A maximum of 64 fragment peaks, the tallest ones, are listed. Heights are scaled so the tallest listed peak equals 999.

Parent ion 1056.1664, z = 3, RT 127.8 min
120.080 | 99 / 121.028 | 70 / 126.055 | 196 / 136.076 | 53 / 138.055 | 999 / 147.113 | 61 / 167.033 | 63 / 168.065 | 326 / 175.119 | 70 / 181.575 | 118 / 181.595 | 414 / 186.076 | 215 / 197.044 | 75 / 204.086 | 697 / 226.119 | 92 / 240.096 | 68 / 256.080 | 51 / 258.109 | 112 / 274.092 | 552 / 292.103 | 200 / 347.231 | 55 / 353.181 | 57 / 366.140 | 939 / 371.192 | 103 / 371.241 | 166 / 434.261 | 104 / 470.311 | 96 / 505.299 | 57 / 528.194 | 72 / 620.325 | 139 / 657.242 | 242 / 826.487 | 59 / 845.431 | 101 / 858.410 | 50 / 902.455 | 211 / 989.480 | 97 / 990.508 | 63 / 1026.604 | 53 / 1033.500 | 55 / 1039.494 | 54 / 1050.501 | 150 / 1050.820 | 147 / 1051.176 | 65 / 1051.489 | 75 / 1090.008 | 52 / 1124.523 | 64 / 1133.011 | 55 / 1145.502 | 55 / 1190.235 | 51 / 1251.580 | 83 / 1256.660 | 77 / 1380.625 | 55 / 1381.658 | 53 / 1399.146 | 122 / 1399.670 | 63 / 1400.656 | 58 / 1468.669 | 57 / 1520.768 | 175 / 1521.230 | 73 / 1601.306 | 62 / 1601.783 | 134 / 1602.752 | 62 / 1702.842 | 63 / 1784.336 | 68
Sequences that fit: {"EQLPPMSEDFLLDALSEDFSGPQN[Deamidated]ASSLK": "90%"}
PTMs: deamidation on N24
Theoretical neutral mass: 3165.4700 Da
Backbone bonds with an ion: 13 of 28
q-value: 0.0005
Species: Homo sapiens
Residues whose order the peaks leave open: E1-Q2, P4-L12, D13-S16, D18-F19, P22-Q23, S27-L28
Matched peaks:
y9	902.46
y6	620.33
b2	258.11
y4	434.26
b3	371.19
y8	845.43
F immonium	120.08
y10	989.48
y12	1251.58
b2-18	240.10
y1	147.11
b12	1400.66
y5	505.30
b3-18	353.18
y13	1380.63
y3	347.23

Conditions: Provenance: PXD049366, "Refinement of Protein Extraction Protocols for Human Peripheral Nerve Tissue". In terms of species, the sample is from Homo sapiens. Experimental condition: material: sural nerve tissue, fresh frozen; extract: 8 M urea, Bioruptor sonication. The enzyme used for digestion was trypsin. The mass spectrometer used was Orbitrap Eclipse, with HCD as the fragmentation method.